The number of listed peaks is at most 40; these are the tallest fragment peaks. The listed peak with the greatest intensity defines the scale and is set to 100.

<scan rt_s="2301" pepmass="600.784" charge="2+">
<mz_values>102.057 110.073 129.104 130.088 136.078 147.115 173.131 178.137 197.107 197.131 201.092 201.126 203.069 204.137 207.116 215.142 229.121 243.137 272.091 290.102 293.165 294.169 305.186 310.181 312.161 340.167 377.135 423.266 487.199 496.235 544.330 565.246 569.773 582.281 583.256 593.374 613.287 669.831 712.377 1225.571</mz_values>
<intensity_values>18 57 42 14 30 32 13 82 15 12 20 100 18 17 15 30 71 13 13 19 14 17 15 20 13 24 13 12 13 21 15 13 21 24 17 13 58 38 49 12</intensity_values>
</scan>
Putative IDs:
1. M[+15.9949]SDEEGILYK | 90%
Molecular formula: C51H81N11O20S
Cleavages seen: 4 of 9
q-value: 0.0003
Identified fragments: 130.088: y1-NH3, 136.078: imm Y, 147.115: y1, 310.181: y2, 423.266: y3, 593.374: y5

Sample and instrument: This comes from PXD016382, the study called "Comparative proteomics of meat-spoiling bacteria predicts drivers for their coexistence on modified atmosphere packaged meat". The sample was digested using trypsin. Measured on Q Exactive HF-X (HCD).